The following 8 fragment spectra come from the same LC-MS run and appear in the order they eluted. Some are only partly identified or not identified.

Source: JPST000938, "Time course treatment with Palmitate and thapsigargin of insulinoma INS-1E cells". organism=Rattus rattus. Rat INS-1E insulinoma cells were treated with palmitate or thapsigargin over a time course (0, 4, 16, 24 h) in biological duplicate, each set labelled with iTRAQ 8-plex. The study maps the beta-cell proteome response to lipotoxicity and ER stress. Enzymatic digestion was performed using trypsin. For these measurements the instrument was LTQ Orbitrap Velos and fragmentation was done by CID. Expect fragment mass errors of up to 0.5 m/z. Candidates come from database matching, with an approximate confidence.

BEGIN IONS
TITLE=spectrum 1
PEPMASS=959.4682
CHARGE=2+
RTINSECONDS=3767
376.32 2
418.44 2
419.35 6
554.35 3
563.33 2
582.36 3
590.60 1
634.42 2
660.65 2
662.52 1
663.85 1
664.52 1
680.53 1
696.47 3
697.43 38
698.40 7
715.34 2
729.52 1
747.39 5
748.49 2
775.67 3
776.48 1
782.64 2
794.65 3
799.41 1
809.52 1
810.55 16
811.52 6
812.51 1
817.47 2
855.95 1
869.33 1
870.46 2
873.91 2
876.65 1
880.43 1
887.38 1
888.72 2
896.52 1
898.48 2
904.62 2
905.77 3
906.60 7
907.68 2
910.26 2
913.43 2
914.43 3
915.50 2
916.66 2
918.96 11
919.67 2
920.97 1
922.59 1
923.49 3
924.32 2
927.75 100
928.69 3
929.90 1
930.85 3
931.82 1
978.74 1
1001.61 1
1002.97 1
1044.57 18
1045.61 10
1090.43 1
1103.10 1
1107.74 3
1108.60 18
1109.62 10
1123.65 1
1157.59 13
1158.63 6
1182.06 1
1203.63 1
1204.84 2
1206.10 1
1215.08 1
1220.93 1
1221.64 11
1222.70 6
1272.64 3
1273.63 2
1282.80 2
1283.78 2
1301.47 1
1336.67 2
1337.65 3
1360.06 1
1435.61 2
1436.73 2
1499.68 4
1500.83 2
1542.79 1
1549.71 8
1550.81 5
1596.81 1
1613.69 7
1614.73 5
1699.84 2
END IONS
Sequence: (itraq8)-NYDIPAEM(ox)TGLW(diox)R
Reliability: high
Could also be: none
PTMs: an iTRAQ 8-plex tag on the N-terminus, oxidation on M8 and dioxidation on W12 | Matched intensity: 31% | From protein: Chloride intracellular channel protein 5 (Clic5, Q9EPT8)
Matched peaks:
697.43  b_3
1108.60  y_9
810.55  b_4
1221.64  y_10
1109.62  y_9+i
698.40  b_3+i
1222.70  y_10+i
419.35  b_1
1499.68  y_12
923.49  y_7-17
582.36  b_2
1107.74  b_7
1337.65  b_9-18
554.35  a_2
1336.67  y_11
924.32  y_7-17+i
782.64  a_4
376.32  y_2-17
1500.83  y_12+i

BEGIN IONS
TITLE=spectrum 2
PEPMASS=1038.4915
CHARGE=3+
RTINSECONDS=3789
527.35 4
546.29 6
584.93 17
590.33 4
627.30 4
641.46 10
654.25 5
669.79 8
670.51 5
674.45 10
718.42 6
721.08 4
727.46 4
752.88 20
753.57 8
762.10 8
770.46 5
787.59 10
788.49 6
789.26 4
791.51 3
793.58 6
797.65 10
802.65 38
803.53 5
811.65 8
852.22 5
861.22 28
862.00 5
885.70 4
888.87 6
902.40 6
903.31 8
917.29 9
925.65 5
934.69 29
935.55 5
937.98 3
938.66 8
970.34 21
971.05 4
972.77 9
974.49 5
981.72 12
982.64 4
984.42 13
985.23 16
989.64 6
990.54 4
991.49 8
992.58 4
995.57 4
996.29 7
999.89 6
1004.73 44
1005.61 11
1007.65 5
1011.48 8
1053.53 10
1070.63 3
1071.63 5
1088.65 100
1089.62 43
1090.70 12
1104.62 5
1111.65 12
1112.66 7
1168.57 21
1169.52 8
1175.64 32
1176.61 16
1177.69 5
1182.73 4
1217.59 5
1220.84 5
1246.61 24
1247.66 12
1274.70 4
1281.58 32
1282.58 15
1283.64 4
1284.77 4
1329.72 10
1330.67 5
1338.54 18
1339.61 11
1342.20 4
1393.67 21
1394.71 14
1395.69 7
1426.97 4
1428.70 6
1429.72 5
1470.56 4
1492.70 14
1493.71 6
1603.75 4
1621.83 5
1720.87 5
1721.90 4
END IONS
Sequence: (itraq8)-SM(ox)DHFDDIGPSVVMASPGM(diox)IQNGLSR
Reliability: high
Could also be: none
PTMs: an iTRAQ 8-plex tag on the N-terminus, oxidation on M2 and dioxidation on M19 | Matched intensity: 39% | From protein: Cleavage and polyadenylation specific factor 3 (Cpsf3, A0A8I5ZTR8)
Matched peaks:
1088.65  y_21(2+)
1281.58  b_8
861.22  b_13(2+)
1393.67  y_13
1168.57  b_7
1338.54  b_9
584.93  b_7(2+)
1282.58  b_8+i
1492.70  y_14
1394.71  y_13+i
1339.61  b_9+i
1053.53  b_6
641.46  b_8(2+)
674.45  y_6
787.59  y_7 or y_15-18(2+)
917.29  y_18(2+) or b_14-18(2+)
811.65  b_12(2+)
1169.52  b_7+i
669.79  b_9(2+)
1493.71  y_14+i
546.29  y_5
1104.62  y_10
654.25  b_3
1720.87  b_13
770.46  y_7-17
1621.83  b_12
1007.65  y_9
1721.90  b_13+i
1603.75  b_12-18
791.51  b_4

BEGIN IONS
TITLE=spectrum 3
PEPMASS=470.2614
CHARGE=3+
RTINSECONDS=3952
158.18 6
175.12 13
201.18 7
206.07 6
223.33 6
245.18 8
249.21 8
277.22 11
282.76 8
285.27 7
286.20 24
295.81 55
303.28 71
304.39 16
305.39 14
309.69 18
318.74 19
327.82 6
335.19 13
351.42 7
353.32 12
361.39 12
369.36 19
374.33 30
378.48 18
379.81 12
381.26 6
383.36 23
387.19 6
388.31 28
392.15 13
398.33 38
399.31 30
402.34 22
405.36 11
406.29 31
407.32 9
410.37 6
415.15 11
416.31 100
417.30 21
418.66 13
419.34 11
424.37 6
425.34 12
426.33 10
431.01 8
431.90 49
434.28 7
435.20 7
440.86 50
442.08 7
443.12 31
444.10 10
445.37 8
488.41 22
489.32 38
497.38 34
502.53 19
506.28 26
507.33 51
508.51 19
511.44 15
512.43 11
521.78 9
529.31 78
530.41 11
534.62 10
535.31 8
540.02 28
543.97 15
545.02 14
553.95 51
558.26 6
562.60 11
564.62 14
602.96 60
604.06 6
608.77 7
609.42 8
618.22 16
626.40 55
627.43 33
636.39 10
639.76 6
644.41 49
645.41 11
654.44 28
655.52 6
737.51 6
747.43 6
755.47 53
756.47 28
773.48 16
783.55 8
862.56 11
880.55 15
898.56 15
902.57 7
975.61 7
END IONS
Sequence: (itraq8)-TTFED(-h2o)LIQR
Reliability: low
Could also be: (itraq8)-TTFE(-h2o)DLIQR - very low; (itraq8)-TT(-h2o)FEDLIQR - very low
From protein: Protein transport protein Sec31A (Sec31a, Q9Z2Q1)
Matched peaks (top candidate):
416.31  y_3
529.31  y_4
303.28  y_2
626.40  y_5 or a_3
755.47  y_6
507.33  b_2
553.95  b_7(2+)
440.86  b_5(2+)
431.90  b_5-18(2+)
398.33  y_3-18
489.32  b_2-18
497.38  b_6(2+)
406.29  b_1
654.44  b_3
756.47  y_6+i
286.20  y_2-17
383.36  b_4-18(2+)
488.41  b_6-18(2+)
417.30  y_3+i
502.53  y_8(2+)
508.51  b_2+i
378.48  y_6(2+)
880.55  b_5
392.15  b_4(2+)
175.12  y_1
530.41  y_4+i
636.39  b_3-18
407.32  b_1+i
783.55  b_4
975.61  b_6-18
285.27  y_2-18
902.57  y_7
655.52  b_3+i
158.18  y_1-17

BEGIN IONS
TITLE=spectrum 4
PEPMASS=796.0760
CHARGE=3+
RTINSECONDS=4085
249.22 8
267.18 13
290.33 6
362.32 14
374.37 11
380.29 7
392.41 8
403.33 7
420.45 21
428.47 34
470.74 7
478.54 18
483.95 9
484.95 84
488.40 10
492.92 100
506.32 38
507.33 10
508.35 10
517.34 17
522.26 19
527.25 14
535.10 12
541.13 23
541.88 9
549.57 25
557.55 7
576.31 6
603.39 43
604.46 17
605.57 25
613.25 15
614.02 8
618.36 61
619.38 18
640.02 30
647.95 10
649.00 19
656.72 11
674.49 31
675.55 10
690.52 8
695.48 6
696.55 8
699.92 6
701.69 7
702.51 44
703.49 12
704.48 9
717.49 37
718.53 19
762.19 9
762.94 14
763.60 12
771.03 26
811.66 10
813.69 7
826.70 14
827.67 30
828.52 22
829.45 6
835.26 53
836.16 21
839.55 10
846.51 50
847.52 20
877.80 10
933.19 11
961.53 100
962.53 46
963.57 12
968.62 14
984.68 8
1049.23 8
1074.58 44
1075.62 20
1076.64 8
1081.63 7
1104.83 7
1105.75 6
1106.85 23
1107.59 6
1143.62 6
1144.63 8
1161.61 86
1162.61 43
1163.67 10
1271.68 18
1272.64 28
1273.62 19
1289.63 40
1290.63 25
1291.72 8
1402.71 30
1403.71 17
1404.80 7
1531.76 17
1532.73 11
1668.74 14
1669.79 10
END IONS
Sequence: (itraq8)-SNPVH(ox)EIQSLDEVTNLDR
Reliability: moderate
Could also be: (itraq8)-SNP(ox)VHEIQSLDEVTNLDR - very low
Matched peaks (top candidate):
961.53  y_8
492.92  b_6(2+)
1161.61  y_10
618.36  y_5
835.26  b_12(2+)
846.51  y_7
962.53  y_8+i
1074.58  y_9
603.39  b_3
1162.61  y_10+i
1289.63  y_11
506.32  b_2
717.49  y_6
428.47  b_5(2+)
674.49  a_4
1402.71  y_12
1272.64  y_11-17
771.03  b_11(2+)
1290.63  y_11+i
549.57  b_7(2+)
1106.85  b_17(2+)
1075.62  y_9+i
847.52  y_7+i
1273.62  y_11-17+i
718.53  y_6+i
1271.68  y_11-18
619.38  y_5+i
604.46  b_3+i
1531.76  y_13
1403.71  y_12+i
517.34  y_4
826.70  b_12-18(2+)
1532.73  y_13+i
647.95  b_9-18(2+)
488.40  b_2-18
507.33  b_2+i
392.41  b_1
984.68  b_6
1144.63  y_10-17
1049.23  b_16(2+)
403.33  y_3
290.33  y_2
1143.62  y_10-18

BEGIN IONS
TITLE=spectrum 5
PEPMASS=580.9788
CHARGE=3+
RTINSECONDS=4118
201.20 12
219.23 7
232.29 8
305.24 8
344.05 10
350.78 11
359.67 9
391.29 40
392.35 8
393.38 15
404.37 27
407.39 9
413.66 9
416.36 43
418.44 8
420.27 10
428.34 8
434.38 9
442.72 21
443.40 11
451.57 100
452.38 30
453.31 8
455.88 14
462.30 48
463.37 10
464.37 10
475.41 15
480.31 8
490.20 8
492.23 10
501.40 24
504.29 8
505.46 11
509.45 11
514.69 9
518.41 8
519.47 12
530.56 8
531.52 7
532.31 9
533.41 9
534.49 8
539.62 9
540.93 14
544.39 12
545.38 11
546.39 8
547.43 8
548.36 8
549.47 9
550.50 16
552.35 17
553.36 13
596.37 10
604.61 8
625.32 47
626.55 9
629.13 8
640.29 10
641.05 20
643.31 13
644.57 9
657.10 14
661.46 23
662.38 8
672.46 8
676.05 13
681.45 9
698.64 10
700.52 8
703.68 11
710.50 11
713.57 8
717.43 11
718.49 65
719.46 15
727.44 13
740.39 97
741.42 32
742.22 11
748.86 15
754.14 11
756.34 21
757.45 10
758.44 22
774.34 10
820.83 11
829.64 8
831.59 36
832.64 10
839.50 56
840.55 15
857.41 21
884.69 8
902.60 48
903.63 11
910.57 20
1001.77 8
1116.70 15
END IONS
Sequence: (itraq8)-VAGEGLAVDYAFS(-h2o)R
Reliability: high
Could also be: none
PTMs: an iTRAQ 8-plex tag on the N-terminus and dehydration on S13 | Matched intensity: 53% | From protein: AP-3 complex subunit beta (Ap3b2, A0ABK0LE23)
Matched peaks:
451.57  b_7(2+)
740.39  y_6
718.49  b_5
839.50  y_7
902.60  b_7
462.30  y_4
625.32  y_5
416.36  b_6(2+)
391.29  y_3
831.59  b_6
741.42  y_6+i
404.37  b_1
501.40  b_8(2+)
661.46  b_4
910.57  y_8
1116.70  b_9
840.55  y_7+i
475.41  b_2
719.46  b_5+i
455.88  y_8(2+)
540.93  y_10(2+)
676.05  b_11(2+)
903.63  b_7+i
832.64  b_6+i
463.37  y_4+i
420.27  y_7(2+)
392.35  y_3+i
1001.77  b_8
662.38  b_4+i

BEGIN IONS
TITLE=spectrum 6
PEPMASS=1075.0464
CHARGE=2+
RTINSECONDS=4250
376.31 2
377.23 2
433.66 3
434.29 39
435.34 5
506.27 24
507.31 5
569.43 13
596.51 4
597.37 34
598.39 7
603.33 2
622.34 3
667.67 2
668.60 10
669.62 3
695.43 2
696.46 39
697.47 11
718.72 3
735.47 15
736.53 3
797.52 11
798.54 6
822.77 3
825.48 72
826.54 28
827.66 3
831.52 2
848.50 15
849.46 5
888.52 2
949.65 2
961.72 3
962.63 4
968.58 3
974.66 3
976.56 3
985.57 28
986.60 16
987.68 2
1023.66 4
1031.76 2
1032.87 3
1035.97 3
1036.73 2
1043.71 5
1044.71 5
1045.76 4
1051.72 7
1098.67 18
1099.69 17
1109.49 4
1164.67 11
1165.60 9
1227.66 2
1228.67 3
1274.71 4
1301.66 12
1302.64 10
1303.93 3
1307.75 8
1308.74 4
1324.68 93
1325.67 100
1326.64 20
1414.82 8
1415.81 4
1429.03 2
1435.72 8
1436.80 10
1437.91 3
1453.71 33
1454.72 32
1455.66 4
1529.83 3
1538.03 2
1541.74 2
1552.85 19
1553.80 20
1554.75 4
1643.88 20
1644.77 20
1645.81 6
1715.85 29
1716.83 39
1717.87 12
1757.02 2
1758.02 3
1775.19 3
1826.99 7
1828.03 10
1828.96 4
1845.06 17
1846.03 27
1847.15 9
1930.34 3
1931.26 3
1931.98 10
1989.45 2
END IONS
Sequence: (itraq8)-EYVEPELHINDLW(diox)R
Reliability: high
Could also be: none
PTMs: an iTRAQ 8-plex tag on the N-terminus and dioxidation on W13 | Matched intensity: 65%
Matched peaks:
1324.68  y_10
825.48  b_4
696.46  b_3
434.29  b_1
597.37  b_2
1453.71  y_11
1454.72  y_11+i
1715.85  y_13
826.54  b_4+i
985.57  y_7
506.27  y_3
1553.80  y_12+i
1644.77  b_11+i
1643.88  b_11
1552.85  y_12
1098.67  y_8
986.60  y_7+i
848.50  y_6
735.47  y_5
569.43  a_2
1301.66  b_8
797.52  a_4
697.47  b_3+i
1164.67  b_7
1302.64  b_8+i
1436.80  y_11-17
1165.60  b_7+i
1435.72  y_11-18
1307.75  y_10-17
1414.82  b_9
598.39  b_2+i
1051.72  b_6
507.31  y_3+i
849.46  y_6+i
435.34  b_1+i
1023.66  a_6
1308.74  y_10-17+i
1415.81  b_9+i
1437.91  y_11-17+i
968.58  y_7-17
736.53  y_5+i
1758.02  b_12+i
1757.02  b_12
831.52  y_6-17
376.31  y_2-17
603.33  y_4-18
1227.66  y_9

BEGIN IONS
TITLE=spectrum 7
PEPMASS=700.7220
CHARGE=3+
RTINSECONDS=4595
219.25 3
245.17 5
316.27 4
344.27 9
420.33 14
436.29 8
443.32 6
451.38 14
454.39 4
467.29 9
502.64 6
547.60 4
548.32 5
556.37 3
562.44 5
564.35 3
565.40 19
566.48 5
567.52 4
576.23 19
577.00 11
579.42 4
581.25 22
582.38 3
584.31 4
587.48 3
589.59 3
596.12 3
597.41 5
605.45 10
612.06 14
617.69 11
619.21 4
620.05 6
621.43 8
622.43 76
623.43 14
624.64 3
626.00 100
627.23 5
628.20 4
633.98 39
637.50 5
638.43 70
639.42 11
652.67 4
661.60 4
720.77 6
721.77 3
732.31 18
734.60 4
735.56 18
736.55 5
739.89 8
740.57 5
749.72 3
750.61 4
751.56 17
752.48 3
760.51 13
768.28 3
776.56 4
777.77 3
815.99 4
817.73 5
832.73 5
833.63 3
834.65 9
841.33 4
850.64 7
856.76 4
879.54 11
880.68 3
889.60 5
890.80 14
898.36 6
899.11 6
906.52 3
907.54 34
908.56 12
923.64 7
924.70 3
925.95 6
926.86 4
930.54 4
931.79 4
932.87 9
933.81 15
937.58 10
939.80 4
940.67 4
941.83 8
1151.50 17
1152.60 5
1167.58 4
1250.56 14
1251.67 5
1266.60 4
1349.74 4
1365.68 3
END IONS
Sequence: (itraq8)-DPENFP(ox)FVVLGNK(itraq8)
Reliability: low
Could also be: none
Matched peaks:
622.43  y_3
633.98  b_8(2+)
907.54  b_5
565.40  y_2
735.56  y_4
933.81  y_6
451.38  y_1
623.43  y_3+i
420.33  b_1
760.51  b_4
908.56  b_5+i
879.54  a_5
605.45  y_3-17
467.29  y_6(2+)
834.65  y_5
566.48  y_2+i
597.41  y_8(2+)
736.55  y_4+i
1167.58  b_7
1365.68  b_9

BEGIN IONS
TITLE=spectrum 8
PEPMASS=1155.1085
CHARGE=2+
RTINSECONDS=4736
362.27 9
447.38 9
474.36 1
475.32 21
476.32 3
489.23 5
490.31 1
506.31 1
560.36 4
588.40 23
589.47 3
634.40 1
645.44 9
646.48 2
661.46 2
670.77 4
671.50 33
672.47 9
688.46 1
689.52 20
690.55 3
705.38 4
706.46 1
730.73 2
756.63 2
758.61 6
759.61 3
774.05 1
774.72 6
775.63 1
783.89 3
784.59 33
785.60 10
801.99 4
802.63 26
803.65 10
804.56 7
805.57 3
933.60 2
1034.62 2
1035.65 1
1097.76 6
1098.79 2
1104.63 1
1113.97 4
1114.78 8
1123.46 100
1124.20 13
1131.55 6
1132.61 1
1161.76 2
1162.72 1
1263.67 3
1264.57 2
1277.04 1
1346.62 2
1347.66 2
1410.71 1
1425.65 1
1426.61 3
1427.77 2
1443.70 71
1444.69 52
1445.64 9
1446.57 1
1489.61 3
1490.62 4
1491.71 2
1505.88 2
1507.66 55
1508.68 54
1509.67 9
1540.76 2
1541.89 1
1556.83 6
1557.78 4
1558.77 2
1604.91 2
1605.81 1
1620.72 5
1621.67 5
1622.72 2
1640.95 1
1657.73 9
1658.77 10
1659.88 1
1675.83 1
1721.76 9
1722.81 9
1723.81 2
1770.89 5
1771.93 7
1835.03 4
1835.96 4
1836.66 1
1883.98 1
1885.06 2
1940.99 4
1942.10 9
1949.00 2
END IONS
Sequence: (itraq8)-GLLTIPM(ox)DNTEVAQW(diox)LR
Reliability: moderate
Could also be: none
Matched peaks:
1507.66  y_12
1508.68  y_12+i
784.59  b_5-18
671.50  b_4-18
802.63  b_5
588.40  b_3
475.32  b_2
689.52  b_4
803.65  b_5+i
785.60  b_5-18+i
1721.76  y_14
447.38  a_2
1722.81  y_14+i
672.47  b_4-18+i
362.27  b_1
1131.55  y_9-17
489.23  y_3-17
1620.72  y_13
1621.67  y_13+i
1835.96  y_15+i
560.36  a_3
801.99  y_13-18(2+)
705.38  y_5
1835.03  y_15
1490.62  y_12-17
589.47  b_3+i
690.55  b_4+i
476.32  b_2+i
1489.61  y_12-18
1263.67  y_10
1034.62  y_8
1161.76  b_8
1604.91  b_12
1264.57  y_10+i
1491.71  y_12-17+i
1162.72  b_8+i
1132.61  y_9-17+i
1605.81  b_12+i
1035.65  y_8+i
506.31  y_3
706.46  y_5+i
490.31  y_3-17+i